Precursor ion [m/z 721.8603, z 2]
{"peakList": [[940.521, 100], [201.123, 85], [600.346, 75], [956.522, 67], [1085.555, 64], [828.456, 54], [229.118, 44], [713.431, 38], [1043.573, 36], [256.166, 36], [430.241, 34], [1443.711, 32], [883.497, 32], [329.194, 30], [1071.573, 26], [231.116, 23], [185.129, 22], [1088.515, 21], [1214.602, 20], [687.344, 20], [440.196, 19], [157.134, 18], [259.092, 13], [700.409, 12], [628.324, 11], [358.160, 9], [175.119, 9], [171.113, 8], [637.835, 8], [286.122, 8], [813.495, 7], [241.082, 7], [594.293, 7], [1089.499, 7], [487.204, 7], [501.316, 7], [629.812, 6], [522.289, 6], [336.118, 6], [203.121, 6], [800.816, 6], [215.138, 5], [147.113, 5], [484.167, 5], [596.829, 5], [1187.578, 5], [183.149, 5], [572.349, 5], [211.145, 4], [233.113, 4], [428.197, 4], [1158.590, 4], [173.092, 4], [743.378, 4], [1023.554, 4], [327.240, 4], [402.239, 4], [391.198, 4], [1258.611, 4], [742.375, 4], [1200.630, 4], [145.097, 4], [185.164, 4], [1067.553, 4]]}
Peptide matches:
- DLEEQDLGLTGPR	near certain, 99%
Modified residues: none
Molecular formula: C60H99N17O24
Monoisotopic mass: 1441.7049 Da
Error: +0.8 ppm
Explained intensity: 50%
Source protein: Putative E3 ubiquitin-protein ligase UNKL (Unkl, Q5FWH2)
Protein positions: 438-450
Measured neutral mass: 1441.706 Da
Residues whose order the peaks leave open: D1-L2, G8-L9, G11-P12
Labelled peaks: a2+ 201.123; y6+ 600.346; y9+ 956.522; y10+ 1085.555; y8+ 828.456; b2+ 229.118; y7+ 713.431; y4+ 430.241; y3+ 329.194; y11+ 1214.602; internal EE 259.092; b3+ 358.160; y1+ 175.119; internal LG 171.113; internal EE-H2O 241.082; b4+ 487.204; internal LT 215.138; y10-H2O+ 1067.553

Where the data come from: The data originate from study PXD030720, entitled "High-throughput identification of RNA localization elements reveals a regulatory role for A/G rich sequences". Sample source (organism): Mus musculus. Conditions of this sample: material: RNA pull-down eluate from differentiated neuronal cell lysate; extract: desthiobiotinylated RNA affinity purification. Enzyme: trypsin. Note that the instrument was Q Exactive HF. The software merged each recognised isotope cluster into one peak at charge 1.